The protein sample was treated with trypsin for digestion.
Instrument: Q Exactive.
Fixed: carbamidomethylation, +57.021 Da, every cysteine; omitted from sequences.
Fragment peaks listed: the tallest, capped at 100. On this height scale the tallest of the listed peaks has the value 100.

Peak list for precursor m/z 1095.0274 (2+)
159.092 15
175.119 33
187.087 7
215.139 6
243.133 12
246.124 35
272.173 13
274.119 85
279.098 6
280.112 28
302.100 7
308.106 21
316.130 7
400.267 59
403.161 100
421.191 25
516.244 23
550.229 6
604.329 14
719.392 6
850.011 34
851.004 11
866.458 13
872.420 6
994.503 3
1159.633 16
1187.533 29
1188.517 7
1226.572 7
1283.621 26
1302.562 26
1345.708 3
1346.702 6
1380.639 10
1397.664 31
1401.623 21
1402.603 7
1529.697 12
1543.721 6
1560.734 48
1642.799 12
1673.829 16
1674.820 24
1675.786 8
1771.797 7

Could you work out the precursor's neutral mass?
A neutral mass of 2188.040 Da follows from (m/z − 1.00728) × 2.

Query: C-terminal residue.
Arginine [R].

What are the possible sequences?
SWEIIYNGMTQFGFDKPR
Match probability: 99%

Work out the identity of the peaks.
175.12 -> y1, 272.17 -> y2, 400.27 -> y3, 719.39 -> y6, 866.46 -> y7, 994.50 -> y8, 1283.62 -> y11, 1397.66 -> y12, 1560.73 -> y13, 1673.83 -> y14, 274.12 -> b2, 403.16 -> b3, 516.24 -> b4, 1380.64 -> y12-NH3, 1543.72 -> y13-NH3, 1771.80 -> b15-H2O, 246.12 -> a2, 215.14 -> EI-CO internal, 243.13 -> EI internal, 316.13 -> WE internal, 159.09 -> imm(W), 1674.82 -> y14 isotope